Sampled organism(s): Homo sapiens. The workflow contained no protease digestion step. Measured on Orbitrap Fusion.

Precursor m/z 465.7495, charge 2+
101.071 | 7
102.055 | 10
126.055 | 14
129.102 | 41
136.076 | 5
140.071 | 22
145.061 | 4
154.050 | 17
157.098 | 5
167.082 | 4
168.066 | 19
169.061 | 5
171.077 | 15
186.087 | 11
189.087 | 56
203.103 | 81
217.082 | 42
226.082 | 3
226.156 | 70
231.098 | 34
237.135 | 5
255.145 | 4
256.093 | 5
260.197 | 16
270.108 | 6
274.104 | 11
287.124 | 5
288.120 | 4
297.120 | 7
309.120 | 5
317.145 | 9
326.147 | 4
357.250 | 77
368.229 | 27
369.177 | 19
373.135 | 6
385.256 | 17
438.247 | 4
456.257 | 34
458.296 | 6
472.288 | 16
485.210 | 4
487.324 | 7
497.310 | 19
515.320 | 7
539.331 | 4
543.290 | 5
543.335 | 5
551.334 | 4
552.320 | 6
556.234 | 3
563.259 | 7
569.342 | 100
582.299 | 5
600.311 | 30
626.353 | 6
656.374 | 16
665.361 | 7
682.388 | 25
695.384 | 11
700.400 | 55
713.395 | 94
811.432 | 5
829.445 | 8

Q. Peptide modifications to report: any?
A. No reportable modification.

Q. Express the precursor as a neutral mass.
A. 929.484 Da, i.e. (m/z − 1.00728) × 2.

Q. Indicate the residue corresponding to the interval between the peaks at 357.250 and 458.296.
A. The spacing of 101.046 matches threonine (T), whose residue mass is 101.048.

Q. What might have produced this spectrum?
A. {"TEGQGTPKL": 0.99}

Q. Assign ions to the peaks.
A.
260.197 → y(2)
357.250 → y(3)
458.296 → y(4)
515.320 → y(5)
700.400 → y(7)
829.445 → y(8)
231.098 → b(2)
288.120 → b(3)
497.310 → y(5)-H2O
626.353 → y(6)-NH3
682.388 → y(7)-H2O
811.432 → y(8)-H2O
270.108 → b(3)-H2O
556.234 → b(6)-H2O
203.103 → a(2)
101.071 → immonium Q
102.055 → immonium E

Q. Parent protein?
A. DnaJ homolog subfamily C member 17 (DNAJC17, Q9NVM6), residues 165 to 173.

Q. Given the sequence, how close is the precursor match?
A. +2.8 ppm, based on a calculated m/z of 465.7482.

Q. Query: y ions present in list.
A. y2, y3, y4, y5, y7 and y8.

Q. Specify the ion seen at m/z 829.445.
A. The annotation at m/z 829.445 is y(8), which stands for the last 8 residues (EGQGTPKL), charge 1+.